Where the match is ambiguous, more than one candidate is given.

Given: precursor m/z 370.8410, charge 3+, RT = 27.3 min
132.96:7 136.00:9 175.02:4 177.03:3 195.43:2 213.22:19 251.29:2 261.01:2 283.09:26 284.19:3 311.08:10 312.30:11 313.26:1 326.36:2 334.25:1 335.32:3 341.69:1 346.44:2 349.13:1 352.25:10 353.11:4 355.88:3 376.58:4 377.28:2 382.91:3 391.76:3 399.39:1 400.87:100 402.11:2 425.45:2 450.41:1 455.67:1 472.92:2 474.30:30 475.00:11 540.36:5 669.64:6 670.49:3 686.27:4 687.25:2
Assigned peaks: 312.30 [y(2)]; 213.22 [y(3)++]; 540.36 [y(4)]; 400.87 [y(6)++]; 474.30 [y(7)++]; 311.08 [b(2)]; 686.27 [b(5)]; 283.09 [a(2)]; 136.00 [Imm-Y]
Peptide: YFMEDIHR
Assignment confidence: 0.99
Theoretical neutral mass: 1109.4964 Da; Precursor mass error: +4.3 ppm; Matched intensity: 69%; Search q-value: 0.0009; Order taken from the database: M3-E4, H7-R8

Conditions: Conditions of this sample: organism: Thraustochytrium sp; strain: ATCC 26185; material: cells; treatment: NaCl 0 g/L. The proteins had been digested by trypsin. Ions fragmented via CID. Fragment masses are of low resolution, good to about 0.5 m/z.